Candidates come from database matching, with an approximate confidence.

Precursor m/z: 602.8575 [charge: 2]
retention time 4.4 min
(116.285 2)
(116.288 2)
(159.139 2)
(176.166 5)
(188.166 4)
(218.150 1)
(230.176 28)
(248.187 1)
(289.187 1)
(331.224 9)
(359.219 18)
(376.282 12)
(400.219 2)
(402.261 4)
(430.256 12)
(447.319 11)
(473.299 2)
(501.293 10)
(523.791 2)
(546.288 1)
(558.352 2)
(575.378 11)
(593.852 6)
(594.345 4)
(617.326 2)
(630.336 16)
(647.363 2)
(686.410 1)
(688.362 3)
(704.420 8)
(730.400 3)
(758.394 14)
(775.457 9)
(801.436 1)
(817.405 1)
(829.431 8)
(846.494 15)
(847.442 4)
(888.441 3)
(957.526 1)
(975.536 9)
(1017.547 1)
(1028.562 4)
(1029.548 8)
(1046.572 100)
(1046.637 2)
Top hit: (+229.16)-EAAEQAK(+229.16)
Reliability: high, 99%
Alternative assignments: -
Chemical formula: C46[13C]8H91N11[15N]2O17
Share of listed intensity explained: 48%
Backbone bonds with an ion: 6 of 6
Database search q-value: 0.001
Precursor neutral mass: 1203.700 Da
Residues the ladder does not order: none
Assigned peaks: 331.224 -> a1; 359.219 -> b1; 376.282 -> y1; 402.261 -> a2; 430.256 -> b2; 447.319 -> y2; 473.299 -> a3; 501.293 -> b3; 558.352 -> y3-NH3; 575.378 -> y3; 593.852 -> p-H2O++; 594.345 -> p-NH3++; 630.336 -> b4; 686.410 -> y4-H2O; 704.420 -> y4; 730.400 -> a5; 758.394 -> b5; 775.457 -> y5; 801.436 -> a6; 829.431 -> b6; 846.494 -> y6

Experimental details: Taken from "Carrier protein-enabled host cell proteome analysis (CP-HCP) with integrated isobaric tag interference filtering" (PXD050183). The biological material was derived from Escherichia coli. The sample: strain: DH5-alpha; material: cell lysate digest; medium: LB broth. Enzymatic digestion was performed using trypsin. Which instrument and fragmentation? Orbitrap Fusion and HCD.